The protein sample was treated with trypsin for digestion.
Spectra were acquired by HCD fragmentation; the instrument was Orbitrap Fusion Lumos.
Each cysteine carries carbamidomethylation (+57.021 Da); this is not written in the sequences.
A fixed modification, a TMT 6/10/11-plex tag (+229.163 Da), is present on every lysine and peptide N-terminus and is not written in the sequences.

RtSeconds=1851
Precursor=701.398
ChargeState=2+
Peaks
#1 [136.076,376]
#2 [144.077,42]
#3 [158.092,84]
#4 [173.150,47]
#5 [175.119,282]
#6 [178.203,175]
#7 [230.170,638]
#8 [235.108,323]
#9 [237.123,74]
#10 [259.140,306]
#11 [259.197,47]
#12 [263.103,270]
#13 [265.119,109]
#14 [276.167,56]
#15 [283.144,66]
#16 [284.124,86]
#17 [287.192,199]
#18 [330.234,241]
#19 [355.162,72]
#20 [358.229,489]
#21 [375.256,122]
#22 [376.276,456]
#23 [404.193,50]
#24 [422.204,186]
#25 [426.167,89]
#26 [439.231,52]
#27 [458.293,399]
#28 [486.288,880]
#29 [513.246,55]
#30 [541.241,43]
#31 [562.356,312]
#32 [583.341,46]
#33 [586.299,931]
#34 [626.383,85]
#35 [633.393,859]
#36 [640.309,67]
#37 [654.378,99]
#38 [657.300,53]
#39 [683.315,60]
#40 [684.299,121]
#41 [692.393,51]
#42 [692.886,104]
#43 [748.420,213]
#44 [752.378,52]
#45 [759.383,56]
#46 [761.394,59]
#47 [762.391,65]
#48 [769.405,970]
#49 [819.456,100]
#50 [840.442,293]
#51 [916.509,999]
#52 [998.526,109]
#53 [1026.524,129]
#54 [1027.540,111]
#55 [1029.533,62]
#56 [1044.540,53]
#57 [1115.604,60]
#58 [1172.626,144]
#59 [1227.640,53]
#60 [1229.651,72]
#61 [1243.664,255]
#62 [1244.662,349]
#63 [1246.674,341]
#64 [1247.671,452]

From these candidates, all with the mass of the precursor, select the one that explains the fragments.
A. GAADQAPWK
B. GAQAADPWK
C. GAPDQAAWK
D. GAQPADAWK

D. b and y ions matched to peaks: 7 for A, 9 for B, 9 for C and 15 for D.

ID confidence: almost certain
Assignments: 230.17 tag ion; 259.20 a1; 284.12 int PAD; 287.19 b1; 330.23 a2; 355.16 int PADA; 358.23 b2; 376.28 y1; 458.29 a3; 486.29 b3; 541.24 int PADAW; 562.36 y2; 583.34 b4; 626.38 a5; 633.39 y3; 654.38 b5; 692.39 parent-18(2+); 692.89 parent-17(2+); 748.42 y4; 752.38 b6-17; 769.41 b6; 819.46 y5; 840.44 b7; 916.51 y6; 998.53 a8; 1026.52 b8; 1027.54 y7-17; 1115.60 y8